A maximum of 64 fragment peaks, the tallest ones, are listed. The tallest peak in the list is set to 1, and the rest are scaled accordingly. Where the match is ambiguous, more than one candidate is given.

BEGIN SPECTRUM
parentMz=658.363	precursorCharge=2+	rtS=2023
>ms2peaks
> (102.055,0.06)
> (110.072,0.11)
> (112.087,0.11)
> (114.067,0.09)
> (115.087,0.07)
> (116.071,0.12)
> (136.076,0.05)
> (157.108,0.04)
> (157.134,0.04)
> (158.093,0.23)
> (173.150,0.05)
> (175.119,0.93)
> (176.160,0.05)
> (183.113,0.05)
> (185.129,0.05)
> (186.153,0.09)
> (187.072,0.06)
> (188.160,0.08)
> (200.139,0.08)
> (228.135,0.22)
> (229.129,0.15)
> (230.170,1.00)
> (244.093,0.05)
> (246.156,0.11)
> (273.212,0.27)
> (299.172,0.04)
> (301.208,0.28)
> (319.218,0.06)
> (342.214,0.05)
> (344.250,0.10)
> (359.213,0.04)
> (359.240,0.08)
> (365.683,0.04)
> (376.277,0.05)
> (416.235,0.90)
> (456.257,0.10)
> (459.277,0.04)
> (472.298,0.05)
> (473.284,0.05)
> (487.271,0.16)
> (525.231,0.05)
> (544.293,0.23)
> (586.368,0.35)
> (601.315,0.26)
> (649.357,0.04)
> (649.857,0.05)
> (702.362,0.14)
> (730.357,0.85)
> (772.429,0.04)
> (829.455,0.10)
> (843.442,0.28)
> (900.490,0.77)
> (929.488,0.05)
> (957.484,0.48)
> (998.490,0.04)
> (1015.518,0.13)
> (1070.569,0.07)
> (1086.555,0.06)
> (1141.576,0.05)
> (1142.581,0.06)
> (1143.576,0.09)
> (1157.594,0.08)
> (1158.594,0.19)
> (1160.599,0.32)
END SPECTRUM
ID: [+229.1629]-ADAGGELNLAR [0.99]
Modifications: a TMT 6/10/11-plex tag on the N-terminus; Formula: C52[13C]4H95N16[15N]O19; Calculated mass: 1314.7095 Da; Backbone bonds with an ion: 10 of 10; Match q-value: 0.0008; Species: Mus musculus; Residues whose order the peaks leave open: none
Marked peaks:
y1 175.119
y2 246.156
y3 359.240
y4 473.284
y5 586.368
y7 772.429
y8 829.455
y9 900.490
y10 1015.518
b1 301.208
b2 416.235
b3 487.271
b4 544.293
b5 601.315
b6 730.357
b7 843.442
b8 957.484
b9 1070.569
y1-H2O 157.108
y1-NH3 158.093
y2-NH3 229.129
y3-NH3 342.214
y4-NH3 456.257
y10-NH3 998.490
a1 273.212
a3 459.277
a6 702.362
a8 929.488
parent-H2O^2 649.357
int LA-CO 157.134
int LA 185.129
int DA 187.072
int LN-CO 200.139
int LN 228.135
int DAG 244.093
int NLA 299.172
imm(E) 102.055
imm(R-NH3) 112.087
cleaved tag 230.170
parent-H2O^2 13C 649.857

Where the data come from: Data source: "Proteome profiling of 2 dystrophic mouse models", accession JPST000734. This sample is of Mus musculus origin. Proteolysis: trypsin. Peptides were fragmented with HCD and the spectra were recorded on Q Exactive.